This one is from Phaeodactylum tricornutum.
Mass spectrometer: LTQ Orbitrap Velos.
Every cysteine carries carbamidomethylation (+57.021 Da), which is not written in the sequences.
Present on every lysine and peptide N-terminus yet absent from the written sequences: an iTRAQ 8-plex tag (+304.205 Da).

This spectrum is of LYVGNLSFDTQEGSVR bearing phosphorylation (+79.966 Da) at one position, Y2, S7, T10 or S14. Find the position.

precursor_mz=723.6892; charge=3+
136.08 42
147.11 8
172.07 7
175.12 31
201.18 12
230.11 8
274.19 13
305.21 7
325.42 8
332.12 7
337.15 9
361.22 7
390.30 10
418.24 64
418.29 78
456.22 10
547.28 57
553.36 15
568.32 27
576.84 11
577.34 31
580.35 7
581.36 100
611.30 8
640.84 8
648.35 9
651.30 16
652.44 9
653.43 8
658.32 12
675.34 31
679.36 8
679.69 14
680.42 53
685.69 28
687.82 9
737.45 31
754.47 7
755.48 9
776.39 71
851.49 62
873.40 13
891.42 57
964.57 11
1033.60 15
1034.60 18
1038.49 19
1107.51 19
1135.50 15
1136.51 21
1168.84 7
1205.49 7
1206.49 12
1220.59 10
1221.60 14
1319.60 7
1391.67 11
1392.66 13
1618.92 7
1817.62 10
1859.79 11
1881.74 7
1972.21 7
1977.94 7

So it is S7: LYVGNLS[+79.9663]FDTQEGSVR. Looking at y7 at 776.39, y8 at 891.42 and y9 at 1038.49, the match is with S7, not with T10. Localization to S7 is in line with b2 at 581.36, b3 at 680.42 and b5 at 851.49; localization to Y2 is not. Localization to S7 is in line with y4 at 418.24, y5 at 547.28 and y7 at 776.39; localization to S14 is not.

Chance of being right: 99%
What each peak is: 136.08: Y immonium, 172.07: int(GN), 175.12: y1, 230.11: int(TQ), 274.19: y2, 305.21: whole tag, 361.22: y3, 390.30: a1, 418.24: y4, 418.29: b1, 547.28: y5, 553.36: a2, 581.36: b2, 652.44: a3, 653.43: a3 isotope, 658.32: y6-NH3, 675.34: y6, 680.42: b3, 737.45: b4, 776.39: y7, 851.49: b5, 873.40: y8-H2O, 891.42: y8, 964.57: b6, 1033.60: b7-H3PO4, 1034.60: b7-H3PO4 isotope, 1038.49: y9, 1107.51: y10-H3PO4, 1205.49: y10, 1220.59: y11-H3PO4, 1221.60: y11-H3PO4 isotope, 1391.67: y13-H3PO4, 1392.66: y13-H3PO4 isotope